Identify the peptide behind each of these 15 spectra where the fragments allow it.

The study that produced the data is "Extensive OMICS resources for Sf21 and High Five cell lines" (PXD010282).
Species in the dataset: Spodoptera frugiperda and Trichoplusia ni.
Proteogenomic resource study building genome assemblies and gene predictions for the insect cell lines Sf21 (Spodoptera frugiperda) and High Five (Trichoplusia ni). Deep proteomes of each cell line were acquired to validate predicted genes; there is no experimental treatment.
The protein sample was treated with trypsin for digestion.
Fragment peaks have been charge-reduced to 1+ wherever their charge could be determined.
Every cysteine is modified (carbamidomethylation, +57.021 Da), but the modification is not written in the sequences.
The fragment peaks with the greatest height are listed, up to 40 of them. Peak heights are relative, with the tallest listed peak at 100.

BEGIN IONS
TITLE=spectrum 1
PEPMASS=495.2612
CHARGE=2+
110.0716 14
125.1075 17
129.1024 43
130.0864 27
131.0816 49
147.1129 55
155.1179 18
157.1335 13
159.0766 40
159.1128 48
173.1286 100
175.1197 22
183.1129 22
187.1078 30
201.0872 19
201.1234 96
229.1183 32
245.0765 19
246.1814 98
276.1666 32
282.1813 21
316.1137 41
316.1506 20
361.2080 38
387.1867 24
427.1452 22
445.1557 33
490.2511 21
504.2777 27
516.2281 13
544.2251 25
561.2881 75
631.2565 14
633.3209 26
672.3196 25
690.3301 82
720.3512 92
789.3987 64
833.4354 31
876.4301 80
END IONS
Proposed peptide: LSVEAEDVK [99%]
PTMs: none; Elemental formula: C42H72N10O17; Order not shown by the fragments: none
Fragment ions: {"y1-H2O": 129.1024, "y1-NH3": 130.0864, "y1": 147.1129, "int(SV-CO)": 159.1128, "a2": 173.1286, "b2-H2O": 183.1129, "int(SV)": 187.1078, "int(EA)": 201.0872, "b2": 201.1234, "int(VE)": 229.1183, "int(ED)": 245.0765, "y2": 246.1814, "b3-H2O": 282.1813, "int(AED)": 316.1137, "int(SVE)": 316.1506, "y3": 361.2080, "int(SVEA)": 387.1867, "int(EAED)": 445.1557, "y4": 490.2511, "y5": 561.2881, "y6-H2O": 672.3196, "y6": 690.3301, "y7": 789.3987, "y8": 876.4301}

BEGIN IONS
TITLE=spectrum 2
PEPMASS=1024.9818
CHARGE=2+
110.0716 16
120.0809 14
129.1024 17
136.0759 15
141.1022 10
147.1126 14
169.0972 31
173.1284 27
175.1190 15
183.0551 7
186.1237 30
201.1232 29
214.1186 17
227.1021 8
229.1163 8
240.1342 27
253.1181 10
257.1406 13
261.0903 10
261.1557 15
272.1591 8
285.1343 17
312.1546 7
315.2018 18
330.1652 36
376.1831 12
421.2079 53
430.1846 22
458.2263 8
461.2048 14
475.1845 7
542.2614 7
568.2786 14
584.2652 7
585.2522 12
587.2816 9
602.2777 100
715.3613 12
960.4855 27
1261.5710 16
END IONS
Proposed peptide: TVEMVDIGLCTDIPEDNK [99%]
PTMs: only the fixed ones; Elemental formula: C85H141N21O33S2; Order not shown by the fragments: T1-V2, V5-I7, G8-D12, P14-E15
Fragment ions: {"y1-H2O": 129.1024, "y1": 147.1126, "a2": 173.1284, "b2": 201.1232, "int(PE)": 227.1021, "int(VE)": 229.1163, "int(EM)": 261.0903, "y2": 261.1557, "b3-H2O": 312.1546, "b3": 330.1652, "y3": 376.1831, "b4": 461.2048, "int(EMVD)": 475.1845, "b5-H2O": 542.2614, "y5-H2O": 584.2652, "y5-NH3": 585.2522, "y5": 602.2777, "y6": 715.3613, "y11": 1261.5710}

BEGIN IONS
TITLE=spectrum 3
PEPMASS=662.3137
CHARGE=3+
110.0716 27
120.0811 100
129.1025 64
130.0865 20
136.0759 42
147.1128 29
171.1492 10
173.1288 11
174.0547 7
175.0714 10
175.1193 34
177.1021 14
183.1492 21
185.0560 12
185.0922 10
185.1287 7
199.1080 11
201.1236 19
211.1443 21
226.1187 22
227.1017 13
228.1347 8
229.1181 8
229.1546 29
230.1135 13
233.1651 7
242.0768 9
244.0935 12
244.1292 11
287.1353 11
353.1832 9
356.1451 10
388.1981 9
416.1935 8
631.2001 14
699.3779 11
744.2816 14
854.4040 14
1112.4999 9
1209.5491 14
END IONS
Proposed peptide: DSGFQDADINASFLDNKK [60%] or anything else [40%]
Fragment ions: {"immonium F": 120.0811, "y1-H2O": 129.1025, "y1-NH3": 130.0865, "y1": 147.1128, "a2": 175.0714, "b2-H2O": 185.0560, "b3-H2O": 242.0768, "y4-NH3^2+": 244.1292, "y15-H2O^2+": 854.4040}

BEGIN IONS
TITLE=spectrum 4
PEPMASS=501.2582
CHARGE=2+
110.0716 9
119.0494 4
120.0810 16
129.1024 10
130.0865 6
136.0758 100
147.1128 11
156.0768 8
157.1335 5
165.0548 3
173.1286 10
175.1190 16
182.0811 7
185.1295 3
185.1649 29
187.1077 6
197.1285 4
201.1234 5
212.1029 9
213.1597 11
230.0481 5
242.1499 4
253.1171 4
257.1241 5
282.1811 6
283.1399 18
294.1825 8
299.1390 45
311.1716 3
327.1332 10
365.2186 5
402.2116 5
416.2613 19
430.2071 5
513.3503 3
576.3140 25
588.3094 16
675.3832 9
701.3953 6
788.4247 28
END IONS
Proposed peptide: YYVPNAFK [99%]
PTMs: none; Elemental formula: C50H68N10O12; Order not shown by the fragments: P4-N5
Fragment ions: {"immonium F": 120.0810, "y1-H2O": 129.1024, "y1-NH3": 130.0865, "immonium Y": 136.0758, "y1": 147.1128, "int(VP)": 197.1285, "int(PN)": 212.1029, "int(PNA)": 283.1399, "y2": 294.1825, "a2": 299.1390, "int(VPN)": 311.1716, "b2": 327.1332, "y3": 365.2186, "int(PNAF)": 430.2071, "y5": 576.3140, "y6": 675.3832}

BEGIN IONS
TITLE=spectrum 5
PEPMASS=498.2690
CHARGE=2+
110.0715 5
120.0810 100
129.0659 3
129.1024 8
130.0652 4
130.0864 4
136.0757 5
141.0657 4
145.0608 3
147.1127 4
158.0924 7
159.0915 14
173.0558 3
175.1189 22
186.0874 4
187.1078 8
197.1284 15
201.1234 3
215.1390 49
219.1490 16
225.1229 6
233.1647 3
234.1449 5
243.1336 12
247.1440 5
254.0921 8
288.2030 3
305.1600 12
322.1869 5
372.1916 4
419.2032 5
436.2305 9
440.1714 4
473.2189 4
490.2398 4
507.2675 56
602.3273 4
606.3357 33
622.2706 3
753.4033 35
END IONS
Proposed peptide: ELFVANFR [99%]
PTMs: none; Elemental formula: C47H70N12O12; Order not shown by the fragments: E1-L2
Fragment ions: {"immonium F": 120.0810, "y1-NH3": 158.0924, "y1": 175.1189, "int(AN)": 186.0874, "a2": 215.1390, "int(FV-CO)": 219.1490, "b2-H2O": 225.1229, "b2": 243.1336, "int(FV)": 247.1440, "y2-NH3": 305.1600, "y2": 322.1869, "b3-H2O": 372.1916, "y3-NH3": 419.2032, "y3": 436.2305, "y4-NH3": 490.2398, "y4": 507.2675, "y5": 606.3357, "y6": 753.4033}

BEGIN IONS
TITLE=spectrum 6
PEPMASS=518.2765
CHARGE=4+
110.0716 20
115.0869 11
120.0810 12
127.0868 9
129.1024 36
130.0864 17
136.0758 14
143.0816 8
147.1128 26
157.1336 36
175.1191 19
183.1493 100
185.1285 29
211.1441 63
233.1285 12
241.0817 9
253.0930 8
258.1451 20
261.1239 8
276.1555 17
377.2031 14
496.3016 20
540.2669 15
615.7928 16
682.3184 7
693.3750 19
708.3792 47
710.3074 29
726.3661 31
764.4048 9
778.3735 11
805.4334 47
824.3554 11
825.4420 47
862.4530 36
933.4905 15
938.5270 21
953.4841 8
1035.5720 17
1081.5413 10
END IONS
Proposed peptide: LAAAARPPEPYAGPPDLAHR [90%]
PTMs: none; Elemental formula: C93H144N28O26; Order not shown by the fragments: L1-A2, A3-Y11, P15-D16, L17-H19
Fragment ions: {"immonium H": 110.0716, "immonium Y": 136.0758, "a2": 157.1336, "y1": 175.1191, "b2": 185.1285, "y4": 496.3016, "y10-NH3^2+": 540.2669, "y6": 708.3792, "y7": 805.4334, "y8": 862.4530, "y9": 933.4905}

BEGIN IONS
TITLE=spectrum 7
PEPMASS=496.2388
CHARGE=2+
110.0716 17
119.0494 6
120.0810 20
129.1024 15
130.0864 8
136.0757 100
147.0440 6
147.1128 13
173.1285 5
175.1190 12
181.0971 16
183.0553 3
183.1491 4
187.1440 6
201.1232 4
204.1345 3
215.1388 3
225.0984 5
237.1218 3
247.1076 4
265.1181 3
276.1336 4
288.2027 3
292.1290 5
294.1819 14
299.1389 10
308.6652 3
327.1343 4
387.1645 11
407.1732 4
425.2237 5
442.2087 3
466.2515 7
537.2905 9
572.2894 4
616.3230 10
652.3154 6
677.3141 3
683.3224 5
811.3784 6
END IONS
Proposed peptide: YQQFMFK [99%]
PTMs: none; Elemental formula: C48H66N10O11S; Order not shown by the fragments: Y1-Q2
Fragment ions: {"immonium F": 120.0810, "y1-H2O": 129.1024, "y1-NH3": 130.0864, "immonium Y": 136.0757, "y1": 147.1128, "int(QF)": 276.1336, "b2": 292.1290, "y2": 294.1819, "int(QFM)": 407.1732, "y3": 425.2237, "y4": 572.2894, "y5-NH3": 683.3224, "y6-NH3": 811.3784}

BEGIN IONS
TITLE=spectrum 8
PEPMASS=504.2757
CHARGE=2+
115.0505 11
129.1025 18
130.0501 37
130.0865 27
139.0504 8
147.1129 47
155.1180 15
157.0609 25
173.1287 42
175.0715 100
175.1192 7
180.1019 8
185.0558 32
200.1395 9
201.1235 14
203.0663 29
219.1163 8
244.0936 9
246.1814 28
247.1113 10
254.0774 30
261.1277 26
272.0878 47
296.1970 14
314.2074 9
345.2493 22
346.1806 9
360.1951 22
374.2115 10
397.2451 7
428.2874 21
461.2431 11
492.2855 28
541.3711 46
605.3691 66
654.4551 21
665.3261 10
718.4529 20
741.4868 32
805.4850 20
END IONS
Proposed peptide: DSSLLM[+15.9949]VVK [99%]
PTMs: oxidation on M6; Elemental formula: C43H78N10O15S; Order not shown by the fragments: D1-S2
Fragment ions: {"y1-H2O": 129.1025, "y1-NH3": 130.0865, "y1": 147.1129, "int(SL-CO)": 173.1287, "a2": 175.0715, "b2-H2O": 185.0558, "int(SL)": 201.1235, "b2": 203.0663, "int(M[+15.9949]V-CO)": 219.1163, "y2": 246.1814, "int(M[+15.9949]V)": 247.1113, "int(LM[+15.9949])": 261.1277, "b3-H2O": 272.0878, "int(SLL-H2O)": 296.1970, "int(SLL)": 314.2074, "y3": 345.2493, "int(M[+15.9949]VV)": 346.1806, "int(LM[+15.9949]V)": 360.1951, "int(LLM[+15.9949])": 374.2115, "y4-CH4SO": 428.2874, "int(SLLM[+15.9949])": 461.2431, "y4": 492.2855, "y5-CH4SO": 541.3711, "y5": 605.3691, "y6-CH4SO": 654.4551, "y6": 718.4529, "y7-CH4SO": 741.4868, "y7": 805.4850}

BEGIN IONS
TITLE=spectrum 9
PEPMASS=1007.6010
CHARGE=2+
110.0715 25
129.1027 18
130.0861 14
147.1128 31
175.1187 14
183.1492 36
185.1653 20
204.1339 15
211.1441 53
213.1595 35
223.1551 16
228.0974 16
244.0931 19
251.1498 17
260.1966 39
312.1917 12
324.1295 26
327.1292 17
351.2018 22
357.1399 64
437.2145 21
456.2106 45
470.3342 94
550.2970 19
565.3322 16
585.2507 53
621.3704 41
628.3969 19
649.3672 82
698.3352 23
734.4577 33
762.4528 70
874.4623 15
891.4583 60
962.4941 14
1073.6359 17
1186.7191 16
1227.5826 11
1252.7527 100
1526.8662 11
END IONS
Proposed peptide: VLIGEHLPTLLAESAPLIK [99%]
PTMs: none; Elemental formula: C94H160N22O26; Order not shown by the fragments: V1-L2, I3-H6, P8-L10, A12-E13, S14-A15, P16-L17
Fragment ions: {"immonium H": 110.0715, "y1-H2O": 129.1027, "y1-NH3": 130.0861, "y1": 147.1128, "int(LP-CO)": 183.1492, "a2": 185.1653, "int(LP)": 211.1441, "b2": 213.1595, "int(HL-CO)": 223.1551, "int(HL)": 251.1498, "y2": 260.1966, "int(LPT)": 312.1917, "int(GEH)": 324.1295, "int(IGEH)": 437.2145, "y4": 470.3342, "a6": 621.3704, "y6": 628.3969, "b6": 649.3672, "a7": 734.4577, "b7": 762.4528, "b10": 1073.6359, "b11": 1186.7191, "y12": 1252.7527, "b15-H2O": 1526.8662}

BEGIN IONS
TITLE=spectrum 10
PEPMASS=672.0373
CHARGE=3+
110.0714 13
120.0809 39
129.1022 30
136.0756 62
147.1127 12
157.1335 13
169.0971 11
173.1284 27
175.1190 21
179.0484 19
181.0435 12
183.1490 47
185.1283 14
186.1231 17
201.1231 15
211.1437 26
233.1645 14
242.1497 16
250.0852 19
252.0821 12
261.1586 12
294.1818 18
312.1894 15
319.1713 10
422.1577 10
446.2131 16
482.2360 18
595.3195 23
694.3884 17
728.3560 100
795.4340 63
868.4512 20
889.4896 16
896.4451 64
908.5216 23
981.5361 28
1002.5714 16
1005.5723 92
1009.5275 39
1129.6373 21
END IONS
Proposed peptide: RVDELDPALPITVLYGSR [99%]
PTMs: none; Elemental formula: C90H148N24O28; Order not shown by the fragments: R1-D6, P7-A8, G16-S17
Fragment ions: {"b2-NH3^2+": 120.0809, "immonium Y": 136.0756, "int(AL-CO)": 157.1335, "int(PA)": 169.0971, "int(TV-CO)": 173.1284, "y1": 175.1190, "int(LP-CO)": 183.1490, "int(AL)": 185.1283, "int(TV)": 201.1231, "int(LP)": 211.1437, "int(PIT-H2O)": 294.1818, "int(PIT)": 312.1894, "y3": 319.1713, "y4": 482.2360, "y5": 595.3195, "y6": 694.3884, "b6": 728.3560, "y7": 795.4340, "a8": 868.4512, "b8": 896.4451, "y8": 908.5216, "a9": 981.5361, "y9": 1005.5723, "b9": 1009.5275}

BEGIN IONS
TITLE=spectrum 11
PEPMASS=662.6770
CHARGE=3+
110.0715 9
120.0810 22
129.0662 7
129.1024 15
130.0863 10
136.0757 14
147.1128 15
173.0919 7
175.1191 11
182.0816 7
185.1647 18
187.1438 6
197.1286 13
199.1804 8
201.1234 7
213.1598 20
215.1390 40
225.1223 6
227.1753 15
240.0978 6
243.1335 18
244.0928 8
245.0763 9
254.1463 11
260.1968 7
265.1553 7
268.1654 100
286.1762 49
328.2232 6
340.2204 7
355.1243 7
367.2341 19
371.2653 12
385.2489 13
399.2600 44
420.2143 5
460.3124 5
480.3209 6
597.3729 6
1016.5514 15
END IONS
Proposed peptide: ELIEQDELSNAFHSIIK [90%]
PTMs: none; Elemental formula: C88H140N22O30; Order not shown by the fragments: E1-L2, I3-L8, S9-F12
Fragment ions: {"immonium H": 110.0715, "immonium F": 120.0810, "y1-H2O": 129.1024, "y1-NH3": 130.0863, "y1": 147.1128, "y3^2+": 187.1438, "a2": 215.1390, "b2-H2O": 225.1223, "b2": 243.1335, "y2": 260.1968, "a3": 328.2232, "y4": 460.3124, "y5": 597.3729, "y9": 1016.5514}

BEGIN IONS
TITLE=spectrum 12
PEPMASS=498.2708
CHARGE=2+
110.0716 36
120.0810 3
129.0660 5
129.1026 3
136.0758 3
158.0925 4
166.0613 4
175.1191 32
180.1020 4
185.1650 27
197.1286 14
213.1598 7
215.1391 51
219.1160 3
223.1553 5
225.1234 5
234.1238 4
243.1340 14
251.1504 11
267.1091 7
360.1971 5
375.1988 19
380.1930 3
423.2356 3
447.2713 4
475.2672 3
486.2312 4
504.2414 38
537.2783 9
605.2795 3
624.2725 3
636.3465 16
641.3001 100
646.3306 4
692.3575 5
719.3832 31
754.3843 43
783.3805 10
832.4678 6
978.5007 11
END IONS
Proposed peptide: VIM[+15.9949]VNFTR [99%]
PTMs: oxidation on M3; Elemental formula: C44H74N12O12S; Order not shown by the fragments: V1-I2, F6-T7
Fragment ions: {"immonium F": 120.0810, "y1-NH3": 158.0925, "y1": 175.1191, "a2": 185.1650, "b2": 213.1598, "b3": 360.1971, "y3": 423.2356, "y4": 537.2783, "y5": 636.3465, "y6-CH4SO": 719.3832, "y6": 783.3805, "y7-CH4SO": 832.4678}

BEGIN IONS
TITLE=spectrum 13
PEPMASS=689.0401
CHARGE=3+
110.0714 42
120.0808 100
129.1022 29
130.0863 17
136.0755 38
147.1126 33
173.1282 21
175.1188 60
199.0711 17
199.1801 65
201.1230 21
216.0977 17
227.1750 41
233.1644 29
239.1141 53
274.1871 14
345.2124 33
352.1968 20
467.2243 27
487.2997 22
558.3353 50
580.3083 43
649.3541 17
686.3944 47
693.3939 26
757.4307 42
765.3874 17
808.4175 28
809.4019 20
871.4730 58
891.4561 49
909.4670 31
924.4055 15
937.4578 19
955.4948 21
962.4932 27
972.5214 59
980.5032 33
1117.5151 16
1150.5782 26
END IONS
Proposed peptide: THIDILDTALTNAQANVVR [99%]
PTMs: none; Elemental formula: C88H149N27O30; Order not shown by the fragments: T1-H2, N16-V17
Fragment ions: {"immonium H": 110.0714, "y1": 175.1188, "int(IL-CO)": 199.1801, "int(TN)": 216.0977, "int(IL)": 227.1750, "b2": 239.1141, "y2": 274.1871, "b3": 352.1968, "b4": 467.2243, "y4": 487.2997, "y5": 558.3353, "b5": 580.3083, "y6": 686.3944, "b6": 693.3939, "y7": 757.4307, "b7": 808.4175, "y8": 871.4730, "b8-H2O": 891.4561, "b8": 909.4670, "y9-NH3": 955.4948, "b9-H2O": 962.4932, "y9": 972.5214, "b9": 980.5032}

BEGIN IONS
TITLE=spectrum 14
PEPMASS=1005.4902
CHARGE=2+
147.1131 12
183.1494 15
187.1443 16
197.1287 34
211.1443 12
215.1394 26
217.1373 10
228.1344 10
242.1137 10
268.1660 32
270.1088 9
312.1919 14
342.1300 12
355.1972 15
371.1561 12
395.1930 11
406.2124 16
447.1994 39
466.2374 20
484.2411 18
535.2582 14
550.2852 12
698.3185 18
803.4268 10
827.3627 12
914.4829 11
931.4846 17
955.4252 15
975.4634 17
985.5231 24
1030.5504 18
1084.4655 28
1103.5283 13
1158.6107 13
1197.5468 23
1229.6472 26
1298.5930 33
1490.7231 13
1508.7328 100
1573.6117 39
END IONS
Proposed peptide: LTASEPLTLEQEYEMQK [99%]
PTMs: none; Elemental formula: C87H140N20O32S; Order not shown by the fragments: L1-T2, A3-E5, P6-L7, M15-Q16
Fragment ions: {"y1": 147.1131, "int(PL-CO)": 183.1494, "a2": 187.1443, "b2-H2O": 197.1287, "int(PL)": 211.1443, "b2": 215.1394, "b3-H2O": 268.1660, "int(PLT)": 312.1919, "b4-H2O": 355.1972, "y3": 406.2124, "b5-H2O": 484.2411, "y4": 535.2582, "y5": 698.3185, "y6": 827.3627, "y7": 955.4252, "y8": 1084.4655, "y9": 1197.5468, "y10": 1298.5930, "y12-H2O": 1490.7231, "y12": 1508.7328}

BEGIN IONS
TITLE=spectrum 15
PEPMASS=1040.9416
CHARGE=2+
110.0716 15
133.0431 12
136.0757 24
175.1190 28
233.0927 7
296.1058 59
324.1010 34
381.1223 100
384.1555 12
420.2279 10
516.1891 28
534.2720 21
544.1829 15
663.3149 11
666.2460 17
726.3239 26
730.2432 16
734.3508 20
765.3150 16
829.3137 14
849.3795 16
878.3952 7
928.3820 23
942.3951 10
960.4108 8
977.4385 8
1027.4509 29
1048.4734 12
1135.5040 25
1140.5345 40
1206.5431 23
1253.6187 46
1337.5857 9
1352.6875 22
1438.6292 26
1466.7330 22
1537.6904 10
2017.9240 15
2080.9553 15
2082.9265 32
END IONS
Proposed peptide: CYGYVTMASAQDAENCIK [99%]
PTMs: only the fixed ones; Elemental formula: C86H133N23O31S3; Order not shown by the fragments: C1-Y2, C16-K18
Fragment ions: {"a1": 133.0431, "immonium Y": 136.0757, "a2": 296.1058, "b2": 324.1010, "b3": 381.1223, "int(YGY)": 384.1555, "y3": 420.2279, "a4": 516.1891, "y4": 534.2720, "b4": 544.1829, "y5": 663.3149, "y6": 734.3508, "y7": 849.3795, "y8-NH3": 960.4108, "y8": 977.4385, "y9": 1048.4734, "y10": 1135.5040, "y11": 1206.5431, "y12": 1337.5857, "y13": 1438.6292, "y14": 1537.6904}